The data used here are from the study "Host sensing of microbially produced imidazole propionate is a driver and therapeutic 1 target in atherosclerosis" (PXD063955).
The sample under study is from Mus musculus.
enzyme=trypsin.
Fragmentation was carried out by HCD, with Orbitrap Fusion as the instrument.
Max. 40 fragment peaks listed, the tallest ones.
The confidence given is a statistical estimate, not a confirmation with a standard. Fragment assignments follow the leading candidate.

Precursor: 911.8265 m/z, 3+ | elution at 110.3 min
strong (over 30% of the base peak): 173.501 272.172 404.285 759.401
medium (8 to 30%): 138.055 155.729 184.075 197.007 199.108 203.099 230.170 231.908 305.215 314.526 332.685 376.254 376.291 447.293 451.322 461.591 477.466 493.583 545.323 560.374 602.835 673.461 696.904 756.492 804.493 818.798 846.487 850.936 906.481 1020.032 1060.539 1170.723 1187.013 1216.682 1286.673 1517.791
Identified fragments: 451.322 -> y1, 804.493 -> y4, 545.323 -> y6^2, 602.835 -> y7^2, 1517.791 -> y10, 759.401 -> y10^2, 376.254 -> b1, 447.293 -> b2, 560.374 -> b3, 673.461 -> b4, 1216.682 -> b9, 756.492 -> b5-H2O, 305.215 -> whole tag
Peptide candidates:
  [TMTpro]-AALLTQQADSPEDREPQQK[TMTpro] | 99%
Modifications: a TMTpro tag on the N-terminus and a TMTpro tag on K19; Formula: C104[13C]14H195N29[15N]4O40; Monoisotopic mass: 2732.4590 Da; Mass error: -0.5 ppm; Matched intensity: 35%; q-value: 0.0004; Organism: Mus musculus; Stretches of unproven order: T5-D9, S10-E12, R14-E15, P16-Q18